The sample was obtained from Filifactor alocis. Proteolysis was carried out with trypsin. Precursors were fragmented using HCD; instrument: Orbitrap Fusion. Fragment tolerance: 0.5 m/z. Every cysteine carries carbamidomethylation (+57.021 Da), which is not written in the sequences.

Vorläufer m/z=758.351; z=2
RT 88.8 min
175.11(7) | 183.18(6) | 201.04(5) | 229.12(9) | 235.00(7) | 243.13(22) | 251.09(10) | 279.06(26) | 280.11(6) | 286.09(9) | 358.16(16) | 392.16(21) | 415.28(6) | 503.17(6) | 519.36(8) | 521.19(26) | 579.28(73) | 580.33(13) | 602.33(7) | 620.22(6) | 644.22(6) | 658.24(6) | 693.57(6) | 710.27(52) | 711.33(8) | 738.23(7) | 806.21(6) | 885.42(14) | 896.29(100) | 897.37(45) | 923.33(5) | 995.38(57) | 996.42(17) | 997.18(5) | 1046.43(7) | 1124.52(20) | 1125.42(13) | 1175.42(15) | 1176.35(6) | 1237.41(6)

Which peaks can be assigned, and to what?
175.11 y1 +R
579.28 y5
710.27 y6 +M
896.29 y7 +W
995.38 y8 +V
1124.52 y9 +E
279.06 b2 +YD
392.16 b3 +L
521.19 b4 +E
620.22 b5 +V
806.21 b6 +W
503.17 b4-H2O
602.33 b5-H2O
251.09 a2
580.33 y5 iso1
711.33 y6 iso1
897.37 y7 iso1
996.42 y8 iso1
1125.42 y9 iso1

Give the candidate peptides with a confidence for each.
YDLEVWMPSYGR (99%)

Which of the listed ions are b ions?
b2, b3, b4, b5 and b6.